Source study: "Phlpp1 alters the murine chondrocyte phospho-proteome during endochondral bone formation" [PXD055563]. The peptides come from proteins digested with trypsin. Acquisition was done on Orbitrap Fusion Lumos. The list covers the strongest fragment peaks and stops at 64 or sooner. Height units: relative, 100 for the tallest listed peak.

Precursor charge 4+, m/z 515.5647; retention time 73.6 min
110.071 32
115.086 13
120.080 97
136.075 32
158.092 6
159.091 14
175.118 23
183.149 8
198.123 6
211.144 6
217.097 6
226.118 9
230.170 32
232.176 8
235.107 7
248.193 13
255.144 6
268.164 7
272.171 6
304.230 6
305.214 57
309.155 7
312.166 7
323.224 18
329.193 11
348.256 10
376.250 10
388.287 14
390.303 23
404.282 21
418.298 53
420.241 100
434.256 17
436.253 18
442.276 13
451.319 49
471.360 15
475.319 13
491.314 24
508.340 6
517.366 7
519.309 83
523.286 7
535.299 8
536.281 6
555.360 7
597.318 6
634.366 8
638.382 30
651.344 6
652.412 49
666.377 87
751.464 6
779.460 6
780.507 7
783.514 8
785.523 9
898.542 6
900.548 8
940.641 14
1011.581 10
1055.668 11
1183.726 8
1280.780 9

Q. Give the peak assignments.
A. 451.319 y1 +K[+304.2071], 940.641 y3 +GK[+304.2071], 1055.668 y4 +D, 1183.726 y5 +Q, 1280.780 y6 +P, 420.241 b1 +[+304.2071]-D, 519.309 b2 +V, 666.377 b3 +F, 779.460 b4 +I, 491.314 a2, 638.382 a3, 751.464 a4, 183.149 internal IP-28, 198.123 internal PQ-28, 211.144 internal IP, 226.118 internal PQ, 120.080 imm(F), 305.214 whole tag

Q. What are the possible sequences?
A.
* [+304.2071]-DVFIPQDGK[+304.2071]K[+304.2071] - 0.99